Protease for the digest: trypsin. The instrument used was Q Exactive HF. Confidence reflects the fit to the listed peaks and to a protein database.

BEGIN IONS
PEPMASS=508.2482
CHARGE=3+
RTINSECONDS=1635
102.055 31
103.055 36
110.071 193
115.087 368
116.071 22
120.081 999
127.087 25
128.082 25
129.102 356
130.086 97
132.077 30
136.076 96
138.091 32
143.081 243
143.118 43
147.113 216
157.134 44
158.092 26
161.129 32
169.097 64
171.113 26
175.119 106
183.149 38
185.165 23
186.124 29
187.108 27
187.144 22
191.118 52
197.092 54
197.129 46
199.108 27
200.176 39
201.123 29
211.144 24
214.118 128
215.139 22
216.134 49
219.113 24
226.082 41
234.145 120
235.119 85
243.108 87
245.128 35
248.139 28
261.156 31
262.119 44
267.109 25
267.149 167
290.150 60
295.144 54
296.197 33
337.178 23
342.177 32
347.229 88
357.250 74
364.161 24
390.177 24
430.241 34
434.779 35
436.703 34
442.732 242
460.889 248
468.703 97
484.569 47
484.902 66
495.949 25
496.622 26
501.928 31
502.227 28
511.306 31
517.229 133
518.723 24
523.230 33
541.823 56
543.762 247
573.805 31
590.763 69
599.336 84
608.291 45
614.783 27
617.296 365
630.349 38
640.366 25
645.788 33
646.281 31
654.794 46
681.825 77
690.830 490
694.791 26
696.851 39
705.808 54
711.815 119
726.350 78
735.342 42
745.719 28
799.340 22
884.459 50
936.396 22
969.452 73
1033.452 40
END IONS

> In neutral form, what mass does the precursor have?
Subtract 1.00728 from the m/z and multiply the result by 3: 1521.723 Da.

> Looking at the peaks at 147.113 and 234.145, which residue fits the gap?
The gap is 87.032, which matches serine (S), residue mass 87.032.

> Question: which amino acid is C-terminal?
K, that is, lysine.

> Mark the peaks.
y1	147.113
y2	234.145
y3	347.229
y7	884.459
y7²⁺	442.732
y9²⁺	543.762
y10²⁺	617.296
y11²⁺	690.830
y11³⁺	460.889
y12²⁺	726.350
y12³⁺	484.569
b2	143.081
b3	290.150
y1-H2O	129.102
y1-NH3	130.086
y2-H2O	216.134
y10-H2O²⁺	608.291
y11-H2O²⁺	681.825
a2	115.087
int AF-CO	191.118
int LS	201.123
int AF	219.113
int FF-CO	267.149
int FF	295.144
imm(E)	102.055
imm(H)	110.071
imm(F)	120.081
y12³⁺ M+1	484.902

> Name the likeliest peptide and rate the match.
* AAFFSDHREDLSK	secure